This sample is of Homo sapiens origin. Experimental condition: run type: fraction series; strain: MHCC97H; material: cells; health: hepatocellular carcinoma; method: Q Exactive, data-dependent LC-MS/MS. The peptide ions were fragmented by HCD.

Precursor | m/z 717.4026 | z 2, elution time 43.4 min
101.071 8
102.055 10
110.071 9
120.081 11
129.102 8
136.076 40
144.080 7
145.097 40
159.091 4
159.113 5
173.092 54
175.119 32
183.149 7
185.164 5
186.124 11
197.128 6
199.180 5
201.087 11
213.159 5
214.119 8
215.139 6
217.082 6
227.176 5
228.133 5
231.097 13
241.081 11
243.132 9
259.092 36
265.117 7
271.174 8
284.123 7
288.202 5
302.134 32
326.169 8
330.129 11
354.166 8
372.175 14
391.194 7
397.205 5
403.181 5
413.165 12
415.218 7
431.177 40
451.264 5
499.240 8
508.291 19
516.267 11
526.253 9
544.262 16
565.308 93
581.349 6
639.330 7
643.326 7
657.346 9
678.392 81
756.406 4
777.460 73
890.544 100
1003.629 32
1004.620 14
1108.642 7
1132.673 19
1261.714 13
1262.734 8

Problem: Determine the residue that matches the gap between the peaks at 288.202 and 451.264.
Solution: The gap comes to 163.062. The residue that fits is tyrosine (Y), residue mass 163.063.

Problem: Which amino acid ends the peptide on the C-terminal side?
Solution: R, arginine.

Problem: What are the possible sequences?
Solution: TAEEILVLGGYLR
Estimated probability: 99%

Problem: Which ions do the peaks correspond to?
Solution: Imm-E = 102.055 | Imm-Y = 136.076 | a2 = 145.097 | b2 = 173.092 | y1 = 175.119 | LV-CO internal = 185.164 | IL-CO internal = 199.180 | AE internal = 201.087 | LV internal = 213.159 | EI-CO internal = 215.139 | IL internal = 227.176 | LGG internal = 228.133 | EE-CO internal = 231.097 | EE-H2O internal = 241.081 | EI internal = 243.132 | EE internal = 259.092 | y2-NH3 = 271.174 | b3-H2O = 284.123 | y2 = 288.202 | b3 = 302.134 | AEE internal = 330.129 | EEI-H2O internal = 354.166 | EEI internal = 372.175 | LGGY internal = 391.194 | a4 = 403.181 | b4-H2O = 413.165 | b4 = 431.177 | y3 = 451.264 | y4 = 508.291 | a5 = 516.267 | b5-H2O = 526.253 | b5 = 544.262 | y5 = 565.308 | b6-H2O = 639.330 | b6 = 657.346 | y6 = 678.392 | b7 = 756.406 | y7 = 777.460 | y8 = 890.544 | y9 = 1003.629 | y10 = 1132.673 | y11 = 1261.714